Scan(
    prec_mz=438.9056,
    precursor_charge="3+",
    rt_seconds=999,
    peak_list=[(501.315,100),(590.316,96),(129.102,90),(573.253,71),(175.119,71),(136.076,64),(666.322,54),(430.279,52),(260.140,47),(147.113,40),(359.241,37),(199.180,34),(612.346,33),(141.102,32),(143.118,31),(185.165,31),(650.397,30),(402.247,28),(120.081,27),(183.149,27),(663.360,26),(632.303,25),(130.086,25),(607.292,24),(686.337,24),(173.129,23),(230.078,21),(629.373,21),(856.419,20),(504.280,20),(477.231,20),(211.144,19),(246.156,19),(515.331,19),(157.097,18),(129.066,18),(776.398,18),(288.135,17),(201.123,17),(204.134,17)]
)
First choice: KE[Carbamidomethyl]EELQAALAR
Conf.: 0.25
Lower-ranked matches: KEEE[Carbamidomethyl]LQAALAR 0.25; KEE[Carbamidomethyl]ELQAALAR 0.25
The fragments leave the site open.
Peak assignments for the leading candidate: 501.315 (y_5), 573.253 (b_4), 175.119 (y_1), 430.279 (y_4), 359.241 (y_3), 612.346 (y_6-NH3), 686.337 (b_5), 629.373 (y_6), 246.156 (y_2)

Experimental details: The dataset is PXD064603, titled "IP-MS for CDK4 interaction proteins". Organism: Homo sapiens. Flag immunoprecipitation-mass spectrometry was used to find proteins that interact with CDK4, seeking deubiquitinases that control CDK4 stability. HEK-293T cells were transfected with Flag-tagged CDK4 or an empty Flag vector and the anti-Flag pull-downs were compared. The sample: strain: HEK-293T; material: cells; genotype: Flag empty vector; treatment: anti-Flag immunoprecipitation; time: 48 h after transfection; extract: Flag M2-agarose pull-down, SDS-PAGE. Proteolytic enzyme: trypsin. Instrument and fragmentation method: Orbitrap Fusion Lumos, HCD.